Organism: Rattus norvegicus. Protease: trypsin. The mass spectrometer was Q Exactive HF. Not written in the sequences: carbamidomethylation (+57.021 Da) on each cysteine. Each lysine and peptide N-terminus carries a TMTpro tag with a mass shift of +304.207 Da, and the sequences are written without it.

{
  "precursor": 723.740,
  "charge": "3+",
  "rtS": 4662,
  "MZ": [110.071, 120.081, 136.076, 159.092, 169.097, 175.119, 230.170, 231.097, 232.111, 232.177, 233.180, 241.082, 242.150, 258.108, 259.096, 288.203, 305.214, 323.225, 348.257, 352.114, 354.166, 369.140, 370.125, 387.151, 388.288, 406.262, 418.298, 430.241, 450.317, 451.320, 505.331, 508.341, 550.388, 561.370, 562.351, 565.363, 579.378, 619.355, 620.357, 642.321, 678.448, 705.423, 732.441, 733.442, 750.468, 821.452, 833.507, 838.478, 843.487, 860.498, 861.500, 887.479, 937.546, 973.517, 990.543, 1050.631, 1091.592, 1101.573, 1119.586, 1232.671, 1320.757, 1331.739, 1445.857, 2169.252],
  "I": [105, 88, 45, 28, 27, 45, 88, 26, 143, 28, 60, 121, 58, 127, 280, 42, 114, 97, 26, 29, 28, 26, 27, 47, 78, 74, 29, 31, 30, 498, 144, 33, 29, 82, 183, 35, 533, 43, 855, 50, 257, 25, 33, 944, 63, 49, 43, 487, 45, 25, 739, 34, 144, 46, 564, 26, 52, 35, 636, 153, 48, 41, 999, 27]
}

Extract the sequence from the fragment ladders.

Charge 3+ and m/z 723.740 put the neutral mass of the precursor at 2168.198 Da.

y series, C-terminal end first, starting from the mass of water plus a proton (19.018):
y1 451.320: +432.302 = K(+304.21)
y2 579.378: +128.058 = Q
y3 678.448: +99.070 = V
y4 838.478: +160.030 = C(+57.02)
y5 937.546: +99.068 = V
y6 1050.631: +113.085 = L/I
Mass difference, last y ion to MH+: 1118.57 = a gap, left open

Here is the b series, read from the N-terminus and starting from a proton (1.007):
b1 406.262: +405.255 = T with the terminal +304.21
b2 505.331: +99.069 = V
b3 620.357: +115.026 = D
b4 733.442: +113.085 = L/I
b5 861.500: +128.058 = Q
b6 990.543: +129.043 = E
b7 1119.586: +129.043 = E
b8 1232.671: +113.085 = L/I
b9 1331.739: +99.068 = V

Match: TVDLQEELVCVQK, calculated mass 2168.201 Da. The steps do not tell L from I, so the letters chosen there are not shown by the ladders.

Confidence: 0.99
Fragment ions:
242.150	internal LQ
258.108	internal QE
305.214	intact tag
369.140	internal QEE-H2O
387.151	internal QEE
406.262	b1
451.320	y1
505.331	b2
561.370	y2-H2O
562.351	y2-NH3
579.378	y2
620.357	b3
678.448	y3
733.442	b4
821.452	y4-NH3
833.507	a5
838.478	y4
843.487	b5-H2O
861.500	b5
937.546	y5
973.517	b6-NH3
990.543	b6
1050.631	y6
1091.592	a7
1101.573	b7-H2O
1119.586	b7
1232.671	b8
1331.739	b9